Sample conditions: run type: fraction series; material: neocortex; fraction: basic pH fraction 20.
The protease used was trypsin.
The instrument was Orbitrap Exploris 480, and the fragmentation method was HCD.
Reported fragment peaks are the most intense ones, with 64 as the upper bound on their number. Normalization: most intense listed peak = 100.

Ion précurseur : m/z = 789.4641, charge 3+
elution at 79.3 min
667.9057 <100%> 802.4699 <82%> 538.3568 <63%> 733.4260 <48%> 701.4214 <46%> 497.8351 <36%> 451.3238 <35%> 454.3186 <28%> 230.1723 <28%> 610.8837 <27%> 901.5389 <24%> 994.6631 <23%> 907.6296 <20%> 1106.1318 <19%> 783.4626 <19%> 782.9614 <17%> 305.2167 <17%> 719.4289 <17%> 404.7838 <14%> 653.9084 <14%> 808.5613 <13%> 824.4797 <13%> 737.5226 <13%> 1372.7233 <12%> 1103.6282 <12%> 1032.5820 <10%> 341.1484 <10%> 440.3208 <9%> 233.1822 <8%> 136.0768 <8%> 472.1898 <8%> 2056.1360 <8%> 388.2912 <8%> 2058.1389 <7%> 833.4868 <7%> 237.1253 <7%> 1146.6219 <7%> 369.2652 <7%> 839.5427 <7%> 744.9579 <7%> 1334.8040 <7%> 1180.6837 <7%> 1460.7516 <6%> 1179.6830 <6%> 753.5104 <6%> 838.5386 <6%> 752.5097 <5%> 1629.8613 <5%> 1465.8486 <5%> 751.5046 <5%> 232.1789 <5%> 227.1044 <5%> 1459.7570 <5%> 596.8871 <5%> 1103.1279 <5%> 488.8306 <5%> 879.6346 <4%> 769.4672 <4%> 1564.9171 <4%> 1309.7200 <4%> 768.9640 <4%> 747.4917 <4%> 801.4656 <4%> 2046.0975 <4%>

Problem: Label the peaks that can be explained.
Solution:
y1	451.3238
y2	538.3568
y3	701.4214
y4	802.4699
y5	901.5389
y6	1032.5820
y7	1146.6219
y9	1372.7233
y10	1459.7570
y12	1629.8613
b1	737.5226
b1(2+)	369.2652
b2	808.5613
b2(2+)	404.7838
b3	907.6296
b3(2+)	454.3186
b4	994.6631
b4(2+)	497.8351
b6(2+)	610.8837
b7	1334.8040
b7(2+)	667.9057
b8	1465.8486
b8(2+)	733.4260
b9	1564.9171
b9(2+)	782.9614
b10(2+)	833.4868
b4-H2O(2+)	488.8306
b10-H2O(2+)	824.4797
a3	879.6346
parent-H2O(3+)	783.4626
internal-PE	227.1044
internal-PEN	341.1484
internal-PENM	472.1898
Y immonium	136.0768
cleaved tag	305.2167
y10 13C	1460.7516

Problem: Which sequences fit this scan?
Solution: [TMTpro]-K[TMTpro]AVSPENMVTYSK[TMTpro] - very high, 99%

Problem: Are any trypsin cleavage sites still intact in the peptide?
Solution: Missed sites: 1, after K1.

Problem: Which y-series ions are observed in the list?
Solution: y1, y2, y3, y4, y5, y6, y7, y9, y10 and y12.

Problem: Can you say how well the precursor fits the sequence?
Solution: The m/z calculates to 789.4572, so the error is +8.8 ppm.